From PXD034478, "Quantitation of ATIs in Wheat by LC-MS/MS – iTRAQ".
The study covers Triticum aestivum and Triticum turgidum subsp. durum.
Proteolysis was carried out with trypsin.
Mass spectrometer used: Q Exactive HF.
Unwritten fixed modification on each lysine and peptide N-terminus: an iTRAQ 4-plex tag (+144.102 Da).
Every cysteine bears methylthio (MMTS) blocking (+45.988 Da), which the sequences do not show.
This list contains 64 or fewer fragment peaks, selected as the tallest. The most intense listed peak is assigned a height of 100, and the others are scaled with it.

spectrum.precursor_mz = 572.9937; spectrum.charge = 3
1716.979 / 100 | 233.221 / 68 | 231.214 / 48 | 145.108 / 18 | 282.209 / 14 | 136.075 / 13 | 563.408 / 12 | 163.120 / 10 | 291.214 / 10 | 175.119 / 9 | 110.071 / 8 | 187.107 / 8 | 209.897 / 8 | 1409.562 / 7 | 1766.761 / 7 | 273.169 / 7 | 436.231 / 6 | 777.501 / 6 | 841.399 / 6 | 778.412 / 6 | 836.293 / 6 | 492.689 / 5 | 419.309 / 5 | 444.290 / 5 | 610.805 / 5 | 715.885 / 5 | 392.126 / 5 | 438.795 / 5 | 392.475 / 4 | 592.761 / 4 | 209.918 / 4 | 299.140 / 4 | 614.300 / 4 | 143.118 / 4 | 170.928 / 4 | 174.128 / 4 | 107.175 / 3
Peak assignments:
  291.214 y1
  563.408 y2
  282.209 y2^2
  777.501 y4
  438.795 y5^2
  273.169 b1
  436.231 b2
  841.399 b5
  136.075 Imm-Y
  145.108 cleaved tag
Top hit: QYYQNVVDKK - confident, 99%
Elemental formula: C70[13C]9H125N18[15N]3O21 | Calculated mass: 1715.9572 Da | Precursor error: +1.2 ppm | Explained intensity: 22% | Precursor neutral mass: 1715.959 Da